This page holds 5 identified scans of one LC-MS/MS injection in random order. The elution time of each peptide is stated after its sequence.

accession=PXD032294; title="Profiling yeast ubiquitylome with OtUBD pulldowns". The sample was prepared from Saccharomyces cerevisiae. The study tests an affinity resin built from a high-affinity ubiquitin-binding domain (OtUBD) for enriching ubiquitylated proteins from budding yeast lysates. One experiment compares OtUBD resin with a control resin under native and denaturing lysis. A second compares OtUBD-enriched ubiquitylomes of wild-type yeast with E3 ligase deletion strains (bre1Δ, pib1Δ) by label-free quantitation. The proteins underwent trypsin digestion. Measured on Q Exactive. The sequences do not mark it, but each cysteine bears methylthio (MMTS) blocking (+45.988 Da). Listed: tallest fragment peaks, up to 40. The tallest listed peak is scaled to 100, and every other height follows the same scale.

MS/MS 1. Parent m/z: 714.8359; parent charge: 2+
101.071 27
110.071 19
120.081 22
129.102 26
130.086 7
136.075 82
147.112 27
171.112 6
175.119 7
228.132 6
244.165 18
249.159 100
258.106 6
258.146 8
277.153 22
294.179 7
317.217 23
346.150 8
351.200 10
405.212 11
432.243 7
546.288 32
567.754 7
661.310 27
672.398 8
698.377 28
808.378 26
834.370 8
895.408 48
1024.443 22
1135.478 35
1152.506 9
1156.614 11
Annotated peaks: y1 (147.112), y3 (317.217), y4 (432.243), y5 (546.288), y6 (661.310), y7 (808.378), y8 (895.408), y9 (1024.443), y10 (1152.506), b2 (277.153), b3 (405.212), y1-18 (129.102), y1-17 (130.086), y10-17 (1135.478), y10-18^2 (567.754), a2 (249.159), GL internal (171.112), QE internal (258.106), immonium Q (101.071), immonium F (120.081), immonium Y (136.075)
Proposed peptides:
- YIQESFDNN[Deamidated]GLK (prob. 0.98)
RT (min): 79.5

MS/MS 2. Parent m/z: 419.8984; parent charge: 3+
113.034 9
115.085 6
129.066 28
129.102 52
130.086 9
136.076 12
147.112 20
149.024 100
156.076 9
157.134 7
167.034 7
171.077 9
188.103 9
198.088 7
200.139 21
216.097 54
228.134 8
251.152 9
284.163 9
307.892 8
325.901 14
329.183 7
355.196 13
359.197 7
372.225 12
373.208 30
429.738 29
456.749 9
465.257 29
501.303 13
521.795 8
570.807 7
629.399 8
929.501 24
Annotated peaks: y1 (147.112), y3 (373.208), y4 (501.303), y4^2 (251.152), y5 (629.399), y6^2 (372.225), y7^2 (429.738), y8 (929.501), y8^2 (465.257), y9^2 (521.795), b2 (216.097), b3 (329.183), y1-18 (129.102), y1-17 (130.086), y3-18 (355.196), y8-17^2 (456.749), b2-18 (198.088), a2 (188.103), NL-28 internal (200.139), NL internal (228.134)
Proposed peptides:
- TNLAN[Deamidated]NKKPEK (prob. 0.90)
- TNLANN[Deamidated]KKPEK (prob. 0.10)
Same sequence; the site is what is uncertain.
RT (min): 18.3

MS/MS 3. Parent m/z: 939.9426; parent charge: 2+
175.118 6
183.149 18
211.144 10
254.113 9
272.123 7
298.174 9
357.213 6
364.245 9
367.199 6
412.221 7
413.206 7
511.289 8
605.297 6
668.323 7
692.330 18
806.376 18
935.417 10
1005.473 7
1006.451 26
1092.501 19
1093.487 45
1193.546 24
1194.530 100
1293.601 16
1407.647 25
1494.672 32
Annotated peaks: y1 (175.118), y5 (605.297), y6 (692.330), y7 (806.376), y8 (935.417), y9 (1006.451), y10 (1093.487), y11 (1194.530), y12 (1293.601), y13 (1407.647), y14 (1494.672), b3 (272.123), b3-18 (254.113), b4-18 (367.199), b7-17 (668.323), PL-28 internal (183.149), PL internal (211.144), SPL internal (298.174), PLSN internal (412.221), PLSNV internal (511.289)
Proposed peptides:
- SSPLSNVTSAQ[Deamidated]NSSSQQR (prob. 0.85)
- SSPLSNVTSAQN[Deamidated]SSSQQR (prob. 0.10)
Same sequence; the site is what is uncertain.
RT (min): 64.2

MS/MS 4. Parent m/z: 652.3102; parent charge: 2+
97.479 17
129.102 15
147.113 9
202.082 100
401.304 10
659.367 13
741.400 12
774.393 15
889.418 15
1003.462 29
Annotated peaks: y1 (147.113), y6 (659.367), y7 (774.393), y8 (889.418), y9 (1003.462), b2 (202.082), y1-18 (129.102)
Proposed peptides:
- SNVNDN[Deamidated]GVNLEK (prob. 0.98)
RT (min): 46.6

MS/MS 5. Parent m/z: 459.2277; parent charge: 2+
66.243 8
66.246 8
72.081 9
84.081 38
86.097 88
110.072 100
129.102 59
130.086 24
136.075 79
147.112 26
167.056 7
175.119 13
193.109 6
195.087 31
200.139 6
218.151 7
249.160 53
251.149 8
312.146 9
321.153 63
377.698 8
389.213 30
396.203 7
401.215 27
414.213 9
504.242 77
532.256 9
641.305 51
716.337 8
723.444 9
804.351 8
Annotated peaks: y1 (147.112), y2 (218.151), y4 (389.213), y5 (504.242), y6 (641.305), y6^2 (321.153), y7^2 (377.698), b3 (414.213), y1-18 (129.102), y1-17 (130.086), y2-18 (200.139), b3-18 (396.203), a2 (249.160), LH internal (251.149), immonium K-17 (84.081), immonium L/I (86.097), immonium H (110.072), immonium Y (136.075)
Proposed peptides:
- YLHN[Deamidated]GNAK (prob. 0.98)
RT (min): 20.1